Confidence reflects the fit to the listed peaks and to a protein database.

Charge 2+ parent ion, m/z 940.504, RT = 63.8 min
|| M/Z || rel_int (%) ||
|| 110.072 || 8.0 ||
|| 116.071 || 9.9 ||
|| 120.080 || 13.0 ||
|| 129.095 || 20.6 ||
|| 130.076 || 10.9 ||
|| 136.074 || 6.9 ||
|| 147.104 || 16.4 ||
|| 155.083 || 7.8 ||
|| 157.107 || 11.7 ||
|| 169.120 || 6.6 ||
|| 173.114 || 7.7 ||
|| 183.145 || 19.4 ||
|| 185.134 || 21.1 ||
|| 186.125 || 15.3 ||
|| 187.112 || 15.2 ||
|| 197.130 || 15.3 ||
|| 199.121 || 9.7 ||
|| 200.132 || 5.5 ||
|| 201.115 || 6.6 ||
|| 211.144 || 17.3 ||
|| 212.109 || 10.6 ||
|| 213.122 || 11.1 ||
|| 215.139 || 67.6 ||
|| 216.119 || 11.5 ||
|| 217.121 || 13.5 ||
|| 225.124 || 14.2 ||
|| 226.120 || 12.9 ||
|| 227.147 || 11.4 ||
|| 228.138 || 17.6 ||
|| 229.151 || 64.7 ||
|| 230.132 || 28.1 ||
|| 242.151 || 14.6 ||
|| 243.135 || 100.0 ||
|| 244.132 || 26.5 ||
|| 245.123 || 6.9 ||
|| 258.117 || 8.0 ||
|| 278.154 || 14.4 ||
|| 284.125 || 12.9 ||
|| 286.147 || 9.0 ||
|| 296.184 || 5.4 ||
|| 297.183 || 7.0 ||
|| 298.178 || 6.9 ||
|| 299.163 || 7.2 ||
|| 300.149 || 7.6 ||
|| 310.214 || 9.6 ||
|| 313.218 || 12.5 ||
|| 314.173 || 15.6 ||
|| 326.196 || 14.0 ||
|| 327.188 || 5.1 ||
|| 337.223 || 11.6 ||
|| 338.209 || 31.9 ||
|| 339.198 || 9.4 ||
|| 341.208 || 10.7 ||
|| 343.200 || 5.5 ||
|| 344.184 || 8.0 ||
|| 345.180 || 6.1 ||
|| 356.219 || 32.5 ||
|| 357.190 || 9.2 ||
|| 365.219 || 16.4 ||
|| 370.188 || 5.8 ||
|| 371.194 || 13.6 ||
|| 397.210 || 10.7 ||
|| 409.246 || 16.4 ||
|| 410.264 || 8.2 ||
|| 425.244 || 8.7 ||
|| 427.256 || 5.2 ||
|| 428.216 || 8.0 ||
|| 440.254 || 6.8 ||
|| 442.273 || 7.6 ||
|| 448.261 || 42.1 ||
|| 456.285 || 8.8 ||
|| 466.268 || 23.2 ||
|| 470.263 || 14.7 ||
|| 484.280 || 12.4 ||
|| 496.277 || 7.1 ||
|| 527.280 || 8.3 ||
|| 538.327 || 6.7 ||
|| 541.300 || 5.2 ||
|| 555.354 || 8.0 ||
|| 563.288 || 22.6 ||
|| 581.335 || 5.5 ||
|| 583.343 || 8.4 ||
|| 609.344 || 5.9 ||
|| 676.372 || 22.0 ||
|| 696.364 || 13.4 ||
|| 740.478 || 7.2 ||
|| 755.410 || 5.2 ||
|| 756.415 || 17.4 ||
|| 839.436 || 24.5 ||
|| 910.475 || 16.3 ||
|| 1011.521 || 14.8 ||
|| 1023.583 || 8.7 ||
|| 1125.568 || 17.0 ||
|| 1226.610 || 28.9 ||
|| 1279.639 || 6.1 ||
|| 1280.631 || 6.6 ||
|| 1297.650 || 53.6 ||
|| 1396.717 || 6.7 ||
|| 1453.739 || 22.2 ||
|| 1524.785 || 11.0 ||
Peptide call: ELLAGVATNTAYLDGLMK
Chance of being right: 90%
Intensity explained: 44%; Bond coverage: 14 of 17; Protein match: Transcription antitermination protein NusB (nusB, P0A782); Position in protein: 50-67; Organism: Escherichia coli; Observed mass: 1878.993 Da; Stretches of unproven order: E1-L2, G15-L16, M17-K18
Marked peaks:
b2 243.135
a2 215.139
y12 1297.650
y4 448.261
b3 356.219
b3-H2O 338.209
y11 1226.610
y7 839.436
b5-H2O 466.268
y5 563.288
y14 1453.739
y6 676.372
y10 1125.568
b4-H2O 409.246
y8 910.475
y9 1011.521
LAG internal 242.151
y2 278.154
b2-H2O 225.124
b5 484.280
y15 1524.785
a5 456.285
b6 583.343
a6 555.354
imm. Y 136.074
y13 1396.717
y12-NH3 1280.631
y12-H2O 1279.639
b4 427.256

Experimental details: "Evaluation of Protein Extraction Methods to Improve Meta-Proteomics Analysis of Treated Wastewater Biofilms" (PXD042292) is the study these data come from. For digestion, trypsin was used. The instrument used was Q Exactive HF.